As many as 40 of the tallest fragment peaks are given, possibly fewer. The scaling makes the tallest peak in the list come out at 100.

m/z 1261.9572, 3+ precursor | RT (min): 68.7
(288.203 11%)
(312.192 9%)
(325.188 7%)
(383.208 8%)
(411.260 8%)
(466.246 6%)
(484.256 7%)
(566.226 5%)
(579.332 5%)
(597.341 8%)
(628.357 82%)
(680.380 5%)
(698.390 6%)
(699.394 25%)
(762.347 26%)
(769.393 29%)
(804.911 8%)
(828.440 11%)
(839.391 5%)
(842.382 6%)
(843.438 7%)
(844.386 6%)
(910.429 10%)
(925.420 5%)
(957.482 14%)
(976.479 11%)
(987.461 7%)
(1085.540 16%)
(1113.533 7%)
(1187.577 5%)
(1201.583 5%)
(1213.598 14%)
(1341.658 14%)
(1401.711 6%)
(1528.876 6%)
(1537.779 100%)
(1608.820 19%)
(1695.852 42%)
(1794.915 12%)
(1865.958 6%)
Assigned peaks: 288.203 y(2), 628.357 y(5), 699.394 y(6), 828.440 y(7), 957.482 y(8), 1085.540 y(9), 1213.598 y(10), 1341.658 y(11), 1537.779 y(13), 769.393 y(13)^2, 1608.820 y(14), 804.911 y(14)^2, 1695.852 y(15), 1794.915 y(16), 1865.958 y(17), 312.192 b(3), 411.260 b(4), 597.341 b(5), 698.390 b(6), 976.479 b(8), 1201.583 b(10), 1401.711 b(12), 579.332 b(5)-H2O, 680.380 b(6)-H2O, 843.438 b(7)-H2O, 325.188 int. PVQ, 383.208 int. PVW, 484.256 int. PVWT, 566.226 int. WTYD, 762.347 int. PVWTYD
Best candidate: TLPVWTYDPQSLC(cam)QQTAVSAPVQQQEEAPGWLR, probability 99%
Modifications: carbamidomethylation on C13; Error: +3.6 ppm; Share of listed intensity explained: 89%; Cleavages seen: 20 of 32

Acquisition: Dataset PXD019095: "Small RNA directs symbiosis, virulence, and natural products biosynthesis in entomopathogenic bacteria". The sample was sourced from Photorhabdus laumondii. Protein cleavage by trypsin. The mass spectrometer was Q Exactive.